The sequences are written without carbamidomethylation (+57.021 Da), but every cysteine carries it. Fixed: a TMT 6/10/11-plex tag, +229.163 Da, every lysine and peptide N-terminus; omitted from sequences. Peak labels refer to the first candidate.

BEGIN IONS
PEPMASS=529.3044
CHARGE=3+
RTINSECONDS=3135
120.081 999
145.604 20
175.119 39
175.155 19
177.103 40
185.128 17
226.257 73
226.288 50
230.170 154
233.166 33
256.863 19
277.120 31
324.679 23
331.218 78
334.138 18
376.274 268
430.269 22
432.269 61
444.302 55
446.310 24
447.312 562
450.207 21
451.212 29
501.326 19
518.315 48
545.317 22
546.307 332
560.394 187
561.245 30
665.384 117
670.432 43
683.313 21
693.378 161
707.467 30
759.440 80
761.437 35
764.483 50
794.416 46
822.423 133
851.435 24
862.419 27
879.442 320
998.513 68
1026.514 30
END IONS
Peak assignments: 120.081 [immonium F], 447.312 [y2], 546.307 [b3], 879.442 [b6], 376.274 [y1], 560.394 [y3], 693.378 [b4], 230.170 [whole tag], 822.423 [b5], 665.384 [a4], 331.218 [b1], 998.513 [a7], 432.269 [b2], 764.483 [y5], 518.315 [a3], 277.120 [int(FE)], 707.467 [y4], 1026.514 [b7], 862.419 [b6-NH3], 334.138 [int(FEG)], 185.128 [int(LA)]
Top candidate: TTNFEGFLAK
Probability correct: 0.99
Modified residues: only the fixed ones
Monoisotopic mass: 1584.8917 Da
Explained intensity: 82%
Measured neutral mass: 1584.891 Da
Order not fixed by the main ion series: none

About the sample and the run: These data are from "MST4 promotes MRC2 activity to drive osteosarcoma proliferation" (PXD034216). Taxonomy: Homo sapiens. The sample: strain: SaOS-2; material: osteosarcoma cells; tmt mix: MST4 overexpression and empty vector control, three replicates each. The proteins underwent trypsin digestion. Instrument: Orbitrap Fusion (fragmentation by HCD).